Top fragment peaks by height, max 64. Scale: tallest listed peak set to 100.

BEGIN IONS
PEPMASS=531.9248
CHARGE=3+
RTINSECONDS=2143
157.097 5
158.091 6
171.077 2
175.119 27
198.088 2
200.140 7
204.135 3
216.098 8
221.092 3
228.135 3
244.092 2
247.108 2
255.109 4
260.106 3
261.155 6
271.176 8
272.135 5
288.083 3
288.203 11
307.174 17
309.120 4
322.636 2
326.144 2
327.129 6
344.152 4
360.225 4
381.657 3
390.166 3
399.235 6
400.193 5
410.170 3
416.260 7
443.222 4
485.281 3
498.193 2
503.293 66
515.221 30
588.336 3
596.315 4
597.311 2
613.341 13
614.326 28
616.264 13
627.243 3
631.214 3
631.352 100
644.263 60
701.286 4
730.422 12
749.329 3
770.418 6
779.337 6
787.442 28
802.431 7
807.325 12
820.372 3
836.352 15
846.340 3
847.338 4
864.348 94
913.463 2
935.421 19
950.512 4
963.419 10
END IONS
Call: DRQDEYGVQSQLR
Certainty: 99%
Lower-ranked matches: none
Modifications: none
Elemental formula: C65H104N22O25
Intensity explained: 88%
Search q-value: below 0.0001
Source protein: Acetyl-CoA acetyltransferase / thiolase (atoB, Q1LM94)
Protein positions: 164-176
Species: Cupriavidus metallidurans
Measured neutral mass: 1592.753 Da
Residues whose order the peaks leave open: D1-R2
Peak assignments:
y1: 175.119
y2: 288.203
y3: 416.260
y4: 503.293
y5: 631.352
y6: 730.422
y7: 787.442
y8: 950.512
b2: 272.135
b3: 400.193
b4: 515.221
b5: 644.263
b5^2+: 322.636
b6: 807.325
b7: 864.348
b8: 963.419
y1-17: 158.091
y2-17: 271.176
y3-17: 399.235
y4-18: 485.281
y5-18: 613.341
y5-17: 614.326
y5-18^2+: 307.174
y7-17: 770.418
b2-17: 255.109
b4-17: 498.193
b5-17: 627.243
b7-18: 846.340
a5: 616.264
a7: 836.352
a8: 935.421
internal GV: 157.097
internal QS-18: 198.088
internal VQ-28: 200.140
internal QS: 216.098
internal YG: 221.092
internal VQ: 228.135
internal QD: 244.092
internal VQSQ: 443.222
Probably co-isolated: MQDVEVVGGK/2 at m/z 531.27, with y2 204.135, b2 260.106, y3 261.155, y4 360.225, y6 588.336, y8 802.431

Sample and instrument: The sample material stems from Cupriavidus metallidurans CH34. Sample conditions: medium: Tris-buffered mineral salt medium with sodium gluconate. Protease for the digest: trypsin. How were the spectra acquired? On Orbitrap Exploris 480, using HCD.